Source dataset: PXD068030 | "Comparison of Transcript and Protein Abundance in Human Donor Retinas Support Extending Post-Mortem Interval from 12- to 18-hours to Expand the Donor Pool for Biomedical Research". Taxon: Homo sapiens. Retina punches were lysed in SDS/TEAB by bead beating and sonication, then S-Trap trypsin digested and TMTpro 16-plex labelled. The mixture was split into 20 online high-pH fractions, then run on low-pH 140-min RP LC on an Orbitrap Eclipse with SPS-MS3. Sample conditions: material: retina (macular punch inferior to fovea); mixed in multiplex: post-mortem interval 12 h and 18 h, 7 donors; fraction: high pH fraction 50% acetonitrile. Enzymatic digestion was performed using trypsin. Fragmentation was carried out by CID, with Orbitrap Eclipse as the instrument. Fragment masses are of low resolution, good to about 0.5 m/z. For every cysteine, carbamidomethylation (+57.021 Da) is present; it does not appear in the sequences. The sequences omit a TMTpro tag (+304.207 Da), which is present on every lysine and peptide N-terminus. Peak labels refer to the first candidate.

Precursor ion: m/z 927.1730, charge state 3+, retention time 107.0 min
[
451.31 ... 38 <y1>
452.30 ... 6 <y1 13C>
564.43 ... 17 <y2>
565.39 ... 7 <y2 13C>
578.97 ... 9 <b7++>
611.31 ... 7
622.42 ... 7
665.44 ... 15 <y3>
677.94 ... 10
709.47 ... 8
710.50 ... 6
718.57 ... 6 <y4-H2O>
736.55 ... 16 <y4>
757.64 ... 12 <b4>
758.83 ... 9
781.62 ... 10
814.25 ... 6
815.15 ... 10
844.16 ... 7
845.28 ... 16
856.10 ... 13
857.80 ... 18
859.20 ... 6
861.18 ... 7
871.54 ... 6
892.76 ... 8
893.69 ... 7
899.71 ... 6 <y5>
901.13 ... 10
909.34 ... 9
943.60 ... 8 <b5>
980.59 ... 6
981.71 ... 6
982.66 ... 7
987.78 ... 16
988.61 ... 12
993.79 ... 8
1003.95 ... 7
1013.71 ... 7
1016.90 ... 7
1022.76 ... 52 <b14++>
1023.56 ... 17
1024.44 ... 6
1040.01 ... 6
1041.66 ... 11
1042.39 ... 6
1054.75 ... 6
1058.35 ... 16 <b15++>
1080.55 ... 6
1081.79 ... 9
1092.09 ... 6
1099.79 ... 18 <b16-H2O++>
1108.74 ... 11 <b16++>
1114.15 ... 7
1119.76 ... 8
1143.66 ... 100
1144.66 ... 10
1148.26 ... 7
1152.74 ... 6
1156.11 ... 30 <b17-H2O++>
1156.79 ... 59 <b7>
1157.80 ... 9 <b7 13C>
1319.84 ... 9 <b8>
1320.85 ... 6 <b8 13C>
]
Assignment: LILLWNVYGDCDNYATLK, 99%
Formula: C116[13C]14H201N25[15N]4O35S | Theoretical neutral mass: 2778.4912 Da | Precursor error: +2.2 ppm | Matched intensity: 43% | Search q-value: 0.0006 | Protein match: U5 small nuclear ribonucleoprotein 40 kDa protein (SNRNP40, Q96DI7) | Organism: Homo sapiens | Observed mass: 2778.497 Da | Residues the ladder does not order: L1-L4, N6-V7, G9-N13